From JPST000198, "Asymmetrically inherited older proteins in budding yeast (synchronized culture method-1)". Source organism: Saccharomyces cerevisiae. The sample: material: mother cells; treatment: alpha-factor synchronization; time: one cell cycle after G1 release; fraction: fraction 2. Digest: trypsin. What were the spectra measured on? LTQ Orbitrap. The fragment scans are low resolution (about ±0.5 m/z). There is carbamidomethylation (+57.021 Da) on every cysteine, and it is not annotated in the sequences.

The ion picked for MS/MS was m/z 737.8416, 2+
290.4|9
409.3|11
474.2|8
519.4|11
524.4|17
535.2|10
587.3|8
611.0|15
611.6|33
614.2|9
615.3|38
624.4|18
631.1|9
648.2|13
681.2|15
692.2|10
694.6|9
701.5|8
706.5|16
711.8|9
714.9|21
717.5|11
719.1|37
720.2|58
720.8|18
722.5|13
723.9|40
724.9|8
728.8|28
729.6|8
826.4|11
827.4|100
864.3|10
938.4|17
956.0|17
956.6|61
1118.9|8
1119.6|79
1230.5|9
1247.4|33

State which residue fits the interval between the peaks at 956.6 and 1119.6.
Subtraction gives 163.0, which matches the residue mass of tyrosine (Y) (163.1).

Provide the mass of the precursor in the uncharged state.
1473.669 Da, calculated as (m/z − 1.00728) × 2.

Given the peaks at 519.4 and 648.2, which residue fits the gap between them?
Taking the difference yields 128.8, in agreement with glutamate (E), residue mass 129.0.

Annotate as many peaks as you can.
y(3) at 409.3 | y(4) at 524.4 | y(5) at 611.6 | y(7) at 827.4 | y(8) at 956.6 | y(9) at 1119.6 | y(10) at 1247.4 | y(10)++ at 624.4 | b(4) at 519.4 | b(5) at 648.2 | b(7) at 864.3 | y(8)-H2O at 938.4 | b(6)-H2O at 717.5 | prec-H2O++ at 728.8

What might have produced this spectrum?
INQYESESDLDR(+6), probability 0.99

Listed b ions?
b4, b5 and b7.

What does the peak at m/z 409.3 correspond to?
That's y(3) at m/z 409.3, in other words the last 3 residues (LDR), charge 1+.

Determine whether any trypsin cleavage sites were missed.
Missed cleavages: none.